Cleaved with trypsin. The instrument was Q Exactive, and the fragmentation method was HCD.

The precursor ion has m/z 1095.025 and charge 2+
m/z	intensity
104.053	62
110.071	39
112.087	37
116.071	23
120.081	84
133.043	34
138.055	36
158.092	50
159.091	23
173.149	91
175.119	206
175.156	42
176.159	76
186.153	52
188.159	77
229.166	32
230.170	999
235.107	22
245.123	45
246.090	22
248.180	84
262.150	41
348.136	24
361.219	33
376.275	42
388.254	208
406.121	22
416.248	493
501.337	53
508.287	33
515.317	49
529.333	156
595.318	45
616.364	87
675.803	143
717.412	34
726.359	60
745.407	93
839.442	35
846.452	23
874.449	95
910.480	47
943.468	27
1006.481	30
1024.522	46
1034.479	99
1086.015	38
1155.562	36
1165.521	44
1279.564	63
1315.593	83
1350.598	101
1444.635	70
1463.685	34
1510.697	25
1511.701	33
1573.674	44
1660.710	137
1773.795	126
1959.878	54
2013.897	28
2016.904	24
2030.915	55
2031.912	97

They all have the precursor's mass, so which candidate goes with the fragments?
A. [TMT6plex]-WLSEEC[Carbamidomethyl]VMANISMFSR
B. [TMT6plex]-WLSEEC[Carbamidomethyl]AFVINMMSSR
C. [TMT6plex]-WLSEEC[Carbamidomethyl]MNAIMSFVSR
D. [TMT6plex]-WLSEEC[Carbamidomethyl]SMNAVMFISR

C, namely [TMT6plex]-WLSEEC[Carbamidomethyl]MNAIMSFVSR. b and y ions with a match: 14 for A, 14 for B, 25 for C and 14 for D.

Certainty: 99%
Fragment matches:
104.053: imm. M
112.087: imm. R-NH3
120.081: imm. F
133.043: imm. C(cam)
158.092: y1-NH3
159.091: imm. W
175.119: y1
230.170: intact tag
235.107: internal-SF
245.123: y2-NH3
246.090: internal-MN
262.150: y2
361.219: y3
388.254: a1
406.121: internal-C[Carbamidomethyl]MN
416.248: b1
501.337: a2
508.287: y4
529.333: b2
595.318: y5
616.364: b3
717.412: a4
726.359: y6
745.407: b4
839.442: y7
846.452: a5
874.449: b5
910.480: y8
1006.481: a6
1024.522: y9
1034.479: b6
1086.015: p-H2O++
1155.562: y10
1165.521: b7
1279.564: b8
1315.593: y11
1350.598: b9
1444.635: y12
1463.685: b10
1573.674: y13
1660.710: y14
1773.795: y15